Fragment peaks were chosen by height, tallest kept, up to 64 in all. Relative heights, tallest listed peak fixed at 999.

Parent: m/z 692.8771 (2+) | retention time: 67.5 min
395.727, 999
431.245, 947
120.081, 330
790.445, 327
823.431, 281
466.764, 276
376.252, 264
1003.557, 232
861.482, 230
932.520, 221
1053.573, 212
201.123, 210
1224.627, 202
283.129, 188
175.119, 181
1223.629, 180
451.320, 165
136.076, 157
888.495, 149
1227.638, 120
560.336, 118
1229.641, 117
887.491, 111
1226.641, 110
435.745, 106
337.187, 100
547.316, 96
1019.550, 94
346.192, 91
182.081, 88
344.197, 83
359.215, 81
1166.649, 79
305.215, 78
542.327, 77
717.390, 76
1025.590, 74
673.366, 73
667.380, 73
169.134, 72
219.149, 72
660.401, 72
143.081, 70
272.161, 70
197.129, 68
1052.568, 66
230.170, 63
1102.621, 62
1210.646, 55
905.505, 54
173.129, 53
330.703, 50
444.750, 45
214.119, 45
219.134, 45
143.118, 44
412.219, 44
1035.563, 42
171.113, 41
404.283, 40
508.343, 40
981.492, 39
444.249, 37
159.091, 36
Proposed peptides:
1. [+304.2071]-APSMVAAAVTY	confident
Error: +0.3 ppm; Matched intensity: 25%; Bond coverage: 8 of 10; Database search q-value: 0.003; Protein's organism: Mus musculus; Observed mass: 1383.740 Da; Specificity: one end was not made by the enzyme
Fragment assignments: 136.076 (Imm-Y), 182.081 (y1), 214.119 (int. AAA), 272.161 (int. AVT), 283.129 (y2), 305.215 (intact tag), 376.252 (b1), 542.327 (b3-H2O), 560.336 (b3), 673.366 (b4-H2O), 790.445 (b5), 861.482 (b6), 932.520 (b7), 1003.557 (b8), 1102.621 (b9)

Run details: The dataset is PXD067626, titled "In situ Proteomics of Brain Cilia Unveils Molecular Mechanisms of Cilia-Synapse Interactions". The sample was obtained from Mus musculus. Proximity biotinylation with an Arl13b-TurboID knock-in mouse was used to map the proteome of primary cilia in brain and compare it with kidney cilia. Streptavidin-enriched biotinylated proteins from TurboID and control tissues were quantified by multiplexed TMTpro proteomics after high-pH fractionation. Experimental condition: extract: streptavidin-enriched biotinylated proteins; fraction: fraction 7. enzyme=trypsin. Fragment ions were generated by HCD.